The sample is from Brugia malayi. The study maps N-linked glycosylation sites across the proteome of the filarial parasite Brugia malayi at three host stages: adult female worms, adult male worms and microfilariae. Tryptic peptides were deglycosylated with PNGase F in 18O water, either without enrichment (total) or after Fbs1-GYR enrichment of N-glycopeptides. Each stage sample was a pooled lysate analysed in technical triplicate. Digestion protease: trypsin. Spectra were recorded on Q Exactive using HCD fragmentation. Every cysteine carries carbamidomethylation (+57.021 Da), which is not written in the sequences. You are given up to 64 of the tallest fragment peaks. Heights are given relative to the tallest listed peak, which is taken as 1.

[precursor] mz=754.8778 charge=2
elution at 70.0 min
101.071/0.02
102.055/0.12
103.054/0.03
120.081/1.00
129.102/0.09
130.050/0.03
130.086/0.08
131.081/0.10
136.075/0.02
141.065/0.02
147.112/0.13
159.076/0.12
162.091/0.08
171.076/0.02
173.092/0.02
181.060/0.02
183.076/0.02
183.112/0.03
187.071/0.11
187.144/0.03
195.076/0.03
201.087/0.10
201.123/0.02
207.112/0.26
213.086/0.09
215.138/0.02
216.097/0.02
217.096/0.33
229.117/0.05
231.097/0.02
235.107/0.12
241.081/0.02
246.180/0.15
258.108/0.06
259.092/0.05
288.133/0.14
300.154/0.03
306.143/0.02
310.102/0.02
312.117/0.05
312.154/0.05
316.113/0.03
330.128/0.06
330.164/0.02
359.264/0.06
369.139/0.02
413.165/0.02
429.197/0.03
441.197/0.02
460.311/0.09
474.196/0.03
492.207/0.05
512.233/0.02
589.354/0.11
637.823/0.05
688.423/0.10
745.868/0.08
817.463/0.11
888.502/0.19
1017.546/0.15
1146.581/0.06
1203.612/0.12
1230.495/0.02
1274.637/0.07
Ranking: {"FSAGEEAEVETIVK": "very strong"}
Elemental formula: C66H105N15O25 | Calculated monoisotopic mass: 1507.7406 Da | Precursor error: +0.3 ppm | Matched intensity: 92% | Backbone bonds with an ion: 12 of 13 | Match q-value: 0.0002 | Source protein: T-complex protein 1 subunit theta (bma-cct-8, A0A0J9Y538) | Precursor neutral mass: 1507.741 Da
Explained peaks:
imm. E 102.055
imm. F 120.081
y1-H2O 129.102
y1-NH3 130.086
int SA-CO 131.081
int SA-H2O 141.065
y1 147.112
int SA 159.076
int EA-CO 173.092
int EA-H2O 183.076
int GE 187.071
int TI-CO 187.144
int EA 201.087
int EV-CO 201.123
a2 207.112
int ET-H2O 213.086
int TI 215.138
int SAG 216.097
b2-H2O 217.096
int EV 229.117
int ET 231.097
b2 235.107
int EE-H2O 241.081
y2 246.180
int AGE 258.108
int EE 259.092
b3-H2O 288.133
int AEV 300.154
b3 306.143
int EEA-H2O 312.117
int VET-H2O 312.154
int GEE 316.113
int EEA 330.128
int VET 330.164
y3 359.264
int EAEV 429.197
y4 460.311
b5-H2O 474.196
b5 492.207
y5 589.354
y12^2 637.823
y6 688.423
prec-H2O^2 745.868
y7 817.463
y8 888.502
y9 1017.546
y10 1146.581
y11 1203.612
y12 1274.637